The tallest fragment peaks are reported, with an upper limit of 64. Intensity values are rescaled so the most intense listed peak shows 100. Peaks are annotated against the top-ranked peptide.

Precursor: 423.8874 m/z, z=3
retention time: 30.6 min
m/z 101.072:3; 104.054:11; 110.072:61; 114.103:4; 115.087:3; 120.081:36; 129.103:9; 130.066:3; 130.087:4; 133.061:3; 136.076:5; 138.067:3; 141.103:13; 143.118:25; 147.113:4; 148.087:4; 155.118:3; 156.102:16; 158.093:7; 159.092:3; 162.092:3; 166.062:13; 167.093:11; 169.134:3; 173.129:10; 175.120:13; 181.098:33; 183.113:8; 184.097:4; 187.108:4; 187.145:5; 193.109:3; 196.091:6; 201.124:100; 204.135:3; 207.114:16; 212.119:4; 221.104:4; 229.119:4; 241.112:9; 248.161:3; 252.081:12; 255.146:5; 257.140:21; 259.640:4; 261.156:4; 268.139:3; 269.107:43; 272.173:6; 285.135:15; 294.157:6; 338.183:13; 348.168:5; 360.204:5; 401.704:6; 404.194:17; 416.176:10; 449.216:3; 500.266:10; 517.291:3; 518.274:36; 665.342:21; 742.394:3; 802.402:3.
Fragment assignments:
175.12,y1
272.17,y2
500.27,y4
742.39,y6
518.27,y8 2+
158.09,y1-NH3
255.15,y2-NH3
207.11,a2
104.05,imm M
110.07,imm H
120.08,imm F
Matches:
1. SFVH[+57.0215]LEPMPR	moderate

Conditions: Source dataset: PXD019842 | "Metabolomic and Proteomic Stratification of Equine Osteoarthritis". Sample organism: Equus caballus. Sample details: material: synovial fluid; extract: native (no depletion). Digested with trypsin. Spectra were acquired on Q Exactive.